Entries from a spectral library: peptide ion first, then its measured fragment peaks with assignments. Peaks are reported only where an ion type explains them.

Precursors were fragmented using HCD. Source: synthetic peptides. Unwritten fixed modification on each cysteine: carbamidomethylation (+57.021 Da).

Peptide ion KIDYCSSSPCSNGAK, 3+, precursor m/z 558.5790
129.102	32	y1-18
130.086	4	y1-17
133.043	9	imm C(cam)
136.075	5	imm Y
147.113	8	y1
340.655	7	b5(2+)
357.211	4	b3
367.168	96	y7(2+)
410.684	13	y8(2+)
418.682	9	b7-18(2+)
462.202	11	b8-18(2+)
476.246	10	y5
520.277	9	b4
636.279	23	y6
680.304	14	b5
716.307	5	y7-17
733.329	100	y7
749.326	9	b6-18
767.338	12	b6
820.360	17	y8
836.357	15	b7-18
854.366	16	b7
907.384	7	y9
913.403	4	a8
923.394	7	b8-18
941.399	19	b8
994.418	3	y10
Probability: 99%

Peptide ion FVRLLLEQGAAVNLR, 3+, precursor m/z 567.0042
112.087	4	imm R-17
120.081	34	imm F
129.066	13	int GA
143.118	6	int AV-28
158.092	5	y1-17
171.113	4	int AV
175.119	29	y1
186.087	4	int QG
199.180	15	int LL-28
200.103	6	int GAA
200.138	6	int NL-28
214.118	4	int VN
215.139	7	int LE-28
219.149	10	a2
227.175	10	int LL
228.134	5	int NL
243.134	7	int LE
271.176	9	y2-17
285.158	6	int AVN
288.202	8	y2
385.220	14	y3-17
402.245	36	y3
484.290	5	y4-17
488.334	7	a4
499.307	6	b4-17
501.314	52	y4
516.329	20	b4
528.814	5	b9(2+)
572.351	72	y5
601.417	23	a5
629.412	60	b5
643.388	32	y6
683.383	4	y7-17
700.409	100	y7
714.502	30	a6
718.425	4	y13-17(2+)
726.936	4	y13(2+)
742.497	49	b6
811.441	20	y8-17
828.468	21	y8
843.545	23	a7
871.539	46	b7
957.508	6	y9
999.589	4	b8
1056.619	7	b9
Probability: 99%